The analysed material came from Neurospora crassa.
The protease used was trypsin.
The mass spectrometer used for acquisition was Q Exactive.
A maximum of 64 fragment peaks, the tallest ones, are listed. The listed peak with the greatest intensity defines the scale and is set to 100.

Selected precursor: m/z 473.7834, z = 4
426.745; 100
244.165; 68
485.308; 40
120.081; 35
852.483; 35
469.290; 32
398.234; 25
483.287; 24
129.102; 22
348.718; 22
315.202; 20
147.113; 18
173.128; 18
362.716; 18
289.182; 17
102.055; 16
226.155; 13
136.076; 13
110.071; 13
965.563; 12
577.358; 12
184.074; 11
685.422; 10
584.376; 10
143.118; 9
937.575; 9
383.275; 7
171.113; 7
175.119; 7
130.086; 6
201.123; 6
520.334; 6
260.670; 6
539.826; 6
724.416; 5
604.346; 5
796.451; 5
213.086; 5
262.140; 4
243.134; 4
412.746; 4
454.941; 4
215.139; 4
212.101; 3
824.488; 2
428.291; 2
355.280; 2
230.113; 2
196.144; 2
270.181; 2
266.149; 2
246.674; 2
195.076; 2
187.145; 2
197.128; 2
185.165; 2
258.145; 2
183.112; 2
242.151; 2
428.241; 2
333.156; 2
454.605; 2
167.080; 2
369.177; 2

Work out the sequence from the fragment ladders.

Precursor m/z 473.7834 at 4+ works out to 1891.104 Da neutral mass.

The y series goes from the C-terminus, and its starting value is water plus a proton (19.018):
y1 147.113: +128.095 = K
y2 244.165: +97.052 = P
y3 315.202: +71.037 = A
y4 428.291: +113.089 = L/I
y5 485.308: +57.017 = G
y6 584.376: +99.068 = V
y7 685.422: +101.046 = T
Spacing between the final y ion and MH+: 1206.69 = a gap that this step does not resolve

With a proton (1.007) as the starting point, the b ladder from the N-terminus reads:
b 383.275: +382.268 = a gap that this step does not resolve
b 520.334: +137.059 = H
b 577.358: +57.024 = G
b 724.416: +147.058 = F
b 852.483: +128.067 = a gap that may be Q, or A + G (this step gives no order)
b 965.563: +113.080 = L/I

Joining the ladders at b 965.563 and y 685.422: 242.13 = a gap that may be E + L/I, or K + N (this step gives no order)

These singly charged ions give only part of the sequence: <382.268>HGF<128.067>L<242.13>TVGLAPK. Each L may be isoleucine.

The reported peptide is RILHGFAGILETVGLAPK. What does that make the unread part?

382.268 Da is RIL, whose residues add up to 382.269.
128.067 Da is AG, whose residues add up to 128.059.
242.13 Da is LE, whose residues add up to 242.127.
Whole peptide: calculated 1891.104 Da, measured 1891.104.

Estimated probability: 99%
What each peak is: imm(E) (102.055), imm(H) (110.071), imm(F) (120.081), y1-H2O+ (129.102), y1-NH3+ (130.086), int(GI-CO) (143.118), y1+ (147.113), int(GI) (171.113), int(TV-CO) (173.128), int(TV-H2O) (183.112), int(TV) (201.123), int(LE-CO) (215.139), y2-H2O+ (226.155), int(AGI) (242.151), int(LE) (243.134), y2+ (244.165), int(TVG) (258.145), b4++ (260.670), int(VGL) (270.181), b5++ (289.182), y3+ (315.202), int(GFAG) (333.156), a3+ (355.280), b6++ (362.716), b3+ (383.275), b7++ (398.234), b8++ (426.745), y4+ (428.291), b9++ (483.287), y5+ (485.308), b4+ (520.334), b10++ (539.826), b5+ (577.358), y6+ (584.376), b11++ (604.346), y7+ (685.422), b6+ (724.416), y8-H2O+ (796.451), a8+ (824.488), b8+ (852.483), a9+ (937.575), b9+ (965.563)